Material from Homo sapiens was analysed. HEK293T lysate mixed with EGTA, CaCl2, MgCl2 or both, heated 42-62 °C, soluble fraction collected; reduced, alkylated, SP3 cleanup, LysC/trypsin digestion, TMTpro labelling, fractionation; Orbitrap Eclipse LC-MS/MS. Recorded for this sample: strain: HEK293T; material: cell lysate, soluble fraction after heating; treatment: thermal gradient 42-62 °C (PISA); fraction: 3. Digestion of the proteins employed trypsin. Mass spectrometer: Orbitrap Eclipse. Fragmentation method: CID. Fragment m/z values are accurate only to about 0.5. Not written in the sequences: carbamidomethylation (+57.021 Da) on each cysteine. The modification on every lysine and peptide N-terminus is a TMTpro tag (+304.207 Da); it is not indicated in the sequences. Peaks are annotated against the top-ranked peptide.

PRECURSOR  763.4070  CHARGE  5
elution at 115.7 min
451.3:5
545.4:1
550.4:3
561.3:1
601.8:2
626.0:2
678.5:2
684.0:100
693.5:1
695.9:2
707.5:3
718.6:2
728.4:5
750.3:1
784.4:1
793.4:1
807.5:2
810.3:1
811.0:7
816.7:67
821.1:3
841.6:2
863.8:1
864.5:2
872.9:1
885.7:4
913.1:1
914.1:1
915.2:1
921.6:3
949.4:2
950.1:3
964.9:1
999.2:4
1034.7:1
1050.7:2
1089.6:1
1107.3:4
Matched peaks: y1 (451.3), y2 (550.4), b7++ (684.0), y9++ (718.6), y17+++ (816.7), y5 (921.6), y14++ (1050.7), y15++ (1107.3)
Best candidate: LATDKNDPHLCDFIETHYLNEQVK (99%)
Modified residues: only the fixed ones | Calculated monoisotopic mass: 3812.0025 Da | Explained intensity: 76% | Bonds covered: 7 of 23 | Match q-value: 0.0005 | Taxon: Homo sapiens | Precursor neutral mass: 3811.999 Da